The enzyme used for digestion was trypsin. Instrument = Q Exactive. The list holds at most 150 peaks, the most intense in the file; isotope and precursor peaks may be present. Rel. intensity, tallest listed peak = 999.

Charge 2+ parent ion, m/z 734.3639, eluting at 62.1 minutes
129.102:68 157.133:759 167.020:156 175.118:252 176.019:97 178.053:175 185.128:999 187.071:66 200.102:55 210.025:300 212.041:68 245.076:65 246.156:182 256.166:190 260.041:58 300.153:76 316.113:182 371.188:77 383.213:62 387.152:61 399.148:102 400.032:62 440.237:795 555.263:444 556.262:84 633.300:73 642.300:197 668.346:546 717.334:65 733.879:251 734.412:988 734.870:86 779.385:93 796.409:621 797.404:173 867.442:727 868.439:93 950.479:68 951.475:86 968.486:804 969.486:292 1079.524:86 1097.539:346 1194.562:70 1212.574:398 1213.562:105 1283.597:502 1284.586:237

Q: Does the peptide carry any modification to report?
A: None.

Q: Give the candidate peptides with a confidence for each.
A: ALADETAQLDGHAR (high, 98%)

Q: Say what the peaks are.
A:
| m/z | ion |
|---|---|
| 175.118 | y1+ |
| 246.156 | y2+ |
| 383.213 | y3+ |
| 440.237 | y4+ |
| 555.263 | y5+ |
| 668.346 | y6+ |
| 796.409 | y7+ |
| 867.442 | y8+ |
| 968.486 | y9+ |
| 1097.539 | y10+ |
| 1212.574 | y11+ |
| 1283.597 | y12+ |
| 642.300 | y12++ |
| 185.128 | b2+ |
| 256.166 | b3+ |
| 371.188 | b4+ |
| 779.385 | y7-NH3+ |
| 950.479 | y9-H2O+ |
| 951.475 | y9-NH3+ |
| 1079.524 | y10-H2O+ |
| 1194.562 | y11-H2O+ |
| 633.300 | y12-H2O++ |
| 157.133 | a2+ |
| 187.071 | internal-AD |
| 200.102 | internal-AQ |
| 245.076 | internal-DE |
| 300.153 | internal-LAD |
| 316.113 | internal-ADE |
| 556.262 | y5+ isotope |
| 868.439 | y8+ isotope |
| 969.486 | y9+ isotope |